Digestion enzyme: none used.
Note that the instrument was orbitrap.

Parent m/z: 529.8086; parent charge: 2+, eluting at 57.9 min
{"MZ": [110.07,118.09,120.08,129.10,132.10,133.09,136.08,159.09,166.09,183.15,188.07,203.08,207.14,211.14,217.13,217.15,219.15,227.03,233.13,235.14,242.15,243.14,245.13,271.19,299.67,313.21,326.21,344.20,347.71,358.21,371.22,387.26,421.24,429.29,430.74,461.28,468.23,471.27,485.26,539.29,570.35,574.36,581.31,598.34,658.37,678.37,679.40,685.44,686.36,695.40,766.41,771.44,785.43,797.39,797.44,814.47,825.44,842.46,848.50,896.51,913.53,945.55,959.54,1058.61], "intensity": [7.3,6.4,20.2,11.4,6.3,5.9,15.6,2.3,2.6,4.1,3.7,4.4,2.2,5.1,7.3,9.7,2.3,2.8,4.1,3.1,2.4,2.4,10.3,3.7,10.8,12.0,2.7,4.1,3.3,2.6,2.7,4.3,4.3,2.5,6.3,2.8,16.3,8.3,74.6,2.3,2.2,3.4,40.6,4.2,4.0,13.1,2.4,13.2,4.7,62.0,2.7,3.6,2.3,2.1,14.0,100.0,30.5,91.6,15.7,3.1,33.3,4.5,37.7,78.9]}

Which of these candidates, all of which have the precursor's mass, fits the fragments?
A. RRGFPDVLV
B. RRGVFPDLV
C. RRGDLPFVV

Answer C: RRGDLPFVV. Looking at matched b and y ions, we get 3 for A, 3 for B and 11 for C.

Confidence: secure
Assignments: [(118.09, "y1"), (120.08, "imm. F"), (183.15, "LP-CO internal"), (211.14, "LP internal"), (217.13, "PF-CO internal"), (217.15, "y2"), (245.13, "PF internal"), (299.67, "b5^2"), (313.21, "b2"), (344.20, "PFV internal"), (358.21, "LPF internal"), (461.28, "y4"), (468.23, "b4-NH3"), (471.27, "b8^2"), (485.26, "b4"), (570.35, "a5"), (574.36, "y5"), (581.31, "b5-NH3"), (598.34, "b5"), (678.37, "b6-NH3"), (695.40, "b6"), (814.47, "a7"), (825.44, "b7-NH3"), (842.46, "b7"), (1058.61, "precursor")]